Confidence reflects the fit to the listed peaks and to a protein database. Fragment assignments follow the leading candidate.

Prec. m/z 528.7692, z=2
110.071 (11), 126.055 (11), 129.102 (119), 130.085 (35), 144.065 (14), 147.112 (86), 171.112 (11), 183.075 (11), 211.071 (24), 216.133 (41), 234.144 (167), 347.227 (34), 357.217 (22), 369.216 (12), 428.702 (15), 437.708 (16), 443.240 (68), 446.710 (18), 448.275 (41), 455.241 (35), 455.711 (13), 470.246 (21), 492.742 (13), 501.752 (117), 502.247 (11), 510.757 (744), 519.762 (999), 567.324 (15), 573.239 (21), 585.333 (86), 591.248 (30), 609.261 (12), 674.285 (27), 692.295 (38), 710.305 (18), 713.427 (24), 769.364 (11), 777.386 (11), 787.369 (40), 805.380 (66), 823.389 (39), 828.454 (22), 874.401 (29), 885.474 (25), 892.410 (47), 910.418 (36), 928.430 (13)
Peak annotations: 147.112 y1+ +K, 234.144 y2+ +S, 347.227 y3+ +L, 448.275 y4+ +T, 585.333 y5+ +H, 713.427 y6+ +K, 357.217 y6++, 828.454 y7+ +D, 885.474 y8+ +G, 443.240 y8++, 609.261 b5+, 710.305 b6+ +T, 823.389 b7+ +L, 910.418 b8+ +S, 455.711 b8++, 129.102 y1-H2O+, 130.085 y1-NH3+, 216.133 y2-H2O+, 567.324 y5-H2O+, 211.071 b2-H2O+, 591.248 b5-H2O+, 692.295 b6-H2O+, 805.380 b7-H2O+, 892.410 b8-H2O+, 446.710 b8-H2O++, 144.065 a1+, 519.762 precursor-H2O++, 110.071 immonium H
Peptide matches:
* [Acetyl]-EGDKHTLSK (99%)
Formula: C44H73N13O17; Protein: Protein S100-A6 (S100A6, P06703); Protein positions: 23-31; Protein's organism: Homo sapiens; Precursor neutral mass: 1055.524 Da

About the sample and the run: Biological source: Homo sapiens. Proteolysis: trypsin. Spectra were acquired by HCD fragmentation.